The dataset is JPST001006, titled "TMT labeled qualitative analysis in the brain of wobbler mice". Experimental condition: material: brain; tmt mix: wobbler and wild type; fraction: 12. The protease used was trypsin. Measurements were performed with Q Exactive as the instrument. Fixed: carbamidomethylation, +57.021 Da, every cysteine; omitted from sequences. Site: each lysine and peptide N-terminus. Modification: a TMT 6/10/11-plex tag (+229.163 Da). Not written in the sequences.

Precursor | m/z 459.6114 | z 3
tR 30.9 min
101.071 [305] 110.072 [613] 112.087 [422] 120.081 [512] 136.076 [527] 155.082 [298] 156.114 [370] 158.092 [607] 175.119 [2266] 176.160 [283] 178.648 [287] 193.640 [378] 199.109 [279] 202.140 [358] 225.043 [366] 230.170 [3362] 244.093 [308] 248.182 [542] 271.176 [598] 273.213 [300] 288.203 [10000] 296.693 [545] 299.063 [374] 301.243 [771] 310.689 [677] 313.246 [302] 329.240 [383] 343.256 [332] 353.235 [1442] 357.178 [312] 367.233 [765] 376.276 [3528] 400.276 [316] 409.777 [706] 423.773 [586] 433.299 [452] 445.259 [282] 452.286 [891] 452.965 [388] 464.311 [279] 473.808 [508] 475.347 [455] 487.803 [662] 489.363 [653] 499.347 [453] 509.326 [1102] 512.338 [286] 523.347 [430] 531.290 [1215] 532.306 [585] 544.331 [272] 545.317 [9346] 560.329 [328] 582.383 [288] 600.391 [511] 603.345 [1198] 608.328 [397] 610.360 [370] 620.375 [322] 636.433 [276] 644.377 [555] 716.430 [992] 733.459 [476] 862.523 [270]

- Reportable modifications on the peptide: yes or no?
  Modifications to report: none.

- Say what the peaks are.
  - 175.119: y1+ +R
- 288.203: y2+ +L
- 531.290: y5+ +GAD
- 644.377: y6+ +I
- 193.640: b1++ +R
- 620.375: b3+ +YA
- 310.689: b3++
- 733.459: b4+ +I
- 367.233: b4++
- 423.773: b5++ +I
- 452.286: b6++ +G
- 487.803: b7++ +A
- 545.317: b8++ +D
- 158.092: y1-NH3+
- 271.176: y2-NH3+
- 532.306: b2-NH3+
- 603.345: b3-NH3+
- 716.430: b4-NH3+
- 244.093: internal GAD
- 357.178: internal IGAD
- 112.087: R-NH3 immonium
- 136.076: Y immonium
- 230.170: tag ion

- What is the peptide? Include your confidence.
  * RYAIIGADLR (very high)

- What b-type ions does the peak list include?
  b1, b3, b4, b5, b6, b7 and b8.